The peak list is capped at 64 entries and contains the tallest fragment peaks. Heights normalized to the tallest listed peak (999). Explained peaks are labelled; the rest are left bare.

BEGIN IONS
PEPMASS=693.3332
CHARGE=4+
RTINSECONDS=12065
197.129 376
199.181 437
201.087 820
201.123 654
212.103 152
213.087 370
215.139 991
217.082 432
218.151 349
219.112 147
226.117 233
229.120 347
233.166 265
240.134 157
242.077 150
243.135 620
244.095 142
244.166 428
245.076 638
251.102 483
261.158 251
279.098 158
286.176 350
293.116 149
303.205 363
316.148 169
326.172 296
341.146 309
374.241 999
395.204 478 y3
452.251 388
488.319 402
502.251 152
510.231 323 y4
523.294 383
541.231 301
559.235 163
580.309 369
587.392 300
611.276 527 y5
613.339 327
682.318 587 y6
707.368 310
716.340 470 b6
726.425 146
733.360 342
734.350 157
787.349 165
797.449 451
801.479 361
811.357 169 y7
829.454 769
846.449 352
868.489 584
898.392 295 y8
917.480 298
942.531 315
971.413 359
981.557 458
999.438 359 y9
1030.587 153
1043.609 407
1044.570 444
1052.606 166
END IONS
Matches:
* KLSEEEILEN[Deamidated]PDLFLTSEATDYGR (prob. 0.75)
* KLSEEEILENPDLFLTSEATDYGR selected as M+1 (prob. 0.15)
Deamidation and a 13C precursor both add about 1 Da.
Protein match: Reticulocalbin-2 (RCN2, Q14257); Protein's organism: Homo sapiens; Observed mass: 2769.304 Da

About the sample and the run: Species sampled: Homo sapiens. The sample: material: cell line; strain: OVCAR5. Proteins were digested with trypsin. Spectra were acquired by HCD fragmentation.